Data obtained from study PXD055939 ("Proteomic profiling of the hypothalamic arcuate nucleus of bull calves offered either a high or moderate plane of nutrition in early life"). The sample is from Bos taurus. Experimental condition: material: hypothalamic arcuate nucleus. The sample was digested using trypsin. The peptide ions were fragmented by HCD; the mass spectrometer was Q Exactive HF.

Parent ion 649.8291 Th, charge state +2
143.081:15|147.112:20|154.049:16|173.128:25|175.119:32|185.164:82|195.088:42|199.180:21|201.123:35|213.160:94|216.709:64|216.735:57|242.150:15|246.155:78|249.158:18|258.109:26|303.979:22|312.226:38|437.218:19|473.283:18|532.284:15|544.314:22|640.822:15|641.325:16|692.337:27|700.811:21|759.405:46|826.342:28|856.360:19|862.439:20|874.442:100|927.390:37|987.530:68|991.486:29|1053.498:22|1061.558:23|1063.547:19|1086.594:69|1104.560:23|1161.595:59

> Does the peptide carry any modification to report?
No modifications to list.

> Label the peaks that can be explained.
* 175.119 = y1 +R
* 246.155 = y2 +A
* 692.337 = y6
* 862.439 = y8 +AV
* 991.486 = y9 +E
* 1104.560 = y10 +L
* 1161.595 = y11 +G
* 195.088 = b2 +HG
* 437.218 = b4 +LE
* 1053.498 = b10
* 640.822 = precursor-H2O 2+
* 641.325 = precursor-NH3 2+

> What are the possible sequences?
HGLEAVSIMDAR, confident
Apparently also in the isolation window: LVVLDSQAGQIR (2+), giving b2 213.160, b3 312.226, y4 473.283, y7 759.405, y10 1086.594